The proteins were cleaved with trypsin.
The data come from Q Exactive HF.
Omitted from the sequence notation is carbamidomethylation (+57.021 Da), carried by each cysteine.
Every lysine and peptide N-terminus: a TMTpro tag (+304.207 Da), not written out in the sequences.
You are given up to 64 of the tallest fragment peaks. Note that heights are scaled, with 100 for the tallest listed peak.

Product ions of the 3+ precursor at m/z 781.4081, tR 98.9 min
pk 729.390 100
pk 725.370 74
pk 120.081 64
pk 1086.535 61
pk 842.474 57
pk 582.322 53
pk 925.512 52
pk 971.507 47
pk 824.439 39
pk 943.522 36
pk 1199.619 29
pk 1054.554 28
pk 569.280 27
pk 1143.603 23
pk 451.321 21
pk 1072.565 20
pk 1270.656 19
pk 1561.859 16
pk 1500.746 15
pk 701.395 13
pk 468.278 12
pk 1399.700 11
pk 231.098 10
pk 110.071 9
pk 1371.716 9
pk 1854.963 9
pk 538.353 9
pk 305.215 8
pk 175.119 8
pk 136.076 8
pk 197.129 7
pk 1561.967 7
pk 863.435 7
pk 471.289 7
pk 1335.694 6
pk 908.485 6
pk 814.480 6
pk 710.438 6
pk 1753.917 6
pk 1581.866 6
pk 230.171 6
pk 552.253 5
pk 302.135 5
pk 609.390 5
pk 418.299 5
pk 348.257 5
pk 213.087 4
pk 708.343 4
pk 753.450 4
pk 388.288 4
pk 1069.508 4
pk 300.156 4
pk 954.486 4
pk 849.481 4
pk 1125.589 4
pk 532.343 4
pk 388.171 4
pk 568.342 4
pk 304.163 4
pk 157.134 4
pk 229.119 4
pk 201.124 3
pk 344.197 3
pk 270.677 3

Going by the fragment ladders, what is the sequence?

At charge 3+, a precursor m/z of 781.4081 gives a neutral mass of 2341.202 Da.

Here is the y series, read from the C-terminus and starting from water plus a proton (19.018):
y1 175.119: +156.101 = R
y2 304.163: +129.044 = E
y4 569.280: +265.117 = maybe H + Q; order not shown
y? 725.370: +156.090 = maybe R, or G + V; order not shown
y? 824.439: +99.069 = V
y? 971.507: +147.068 = F
y? 1086.535: +115.028 = D
y? 1199.619: +113.084 = L/I
y? 1270.656: +71.037 = A
y? 1399.700: +129.044 = E
y? 1500.746: +101.046 = T
Remaining mass between the last y ion and MH+: 841.46 = an unassigned stretch

b series (read from the N-terminus; start 1.007, a proton):
b1 468.278: +467.271 = Y with the terminal +304.21
b2 582.322: +114.044 = N
b3 729.390: +147.068 = F
b4 842.474: +113.084 = L/I
b5 943.522: +101.048 = T
b6 1072.565: +129.043 = E
b7 1143.603: +71.038 = A
b9 1371.716: +228.113 = maybe D + L/I, or E + V, or M + P; order not shown

Reading, N- to C-terminus: YNFLTEALDFV[156.090 Da][265.117 Da]ER (unresolved stretches are given as masses). Mass does not tell L from I, so L stands for either.

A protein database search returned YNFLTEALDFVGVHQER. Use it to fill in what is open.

156.090 = GV (calculated 156.090)
265.117 = HQ (calculated 265.117)
Calculated mass 2341.203 Da; observed 2341.202 Da.

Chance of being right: 99%
Annotated peaks: [(729.390, "b3"), (725.370, "y6"), (120.081, "F immonium"), (1086.535, "y9"), (842.474, "b4"), (582.322, "b2"), (925.512, "b5-H2O"), (971.507, "y8"), (824.439, "y7"), (943.522, "b5"), (1199.619, "y10"), (1054.554, "b6-H2O"), (569.280, "y4"), (1143.603, "b7"), (1072.565, "b6"), (1270.656, "y11"), (1500.746, "y13"), (701.395, "a3"), (468.278, "b1"), (1399.700, "y12"), (231.098, "int. TE"), (110.071, "H immonium"), (1371.716, "b9"), (305.215, "intact tag"), (175.119, "y1"), (136.076, "Y immonium"), (814.480, "a4"), (552.253, "y4-NH3"), (302.135, "int. TEA"), (213.087, "int. TE-H2O"), (708.343, "y6-NH3"), (1069.508, "y9-NH3"), (300.156, "int. ALD"), (954.486, "y8-NH3"), (1125.589, "b7-H2O"), (304.163, "y2"), (229.119, "int. LD"), (201.124, "int. LD-CO")]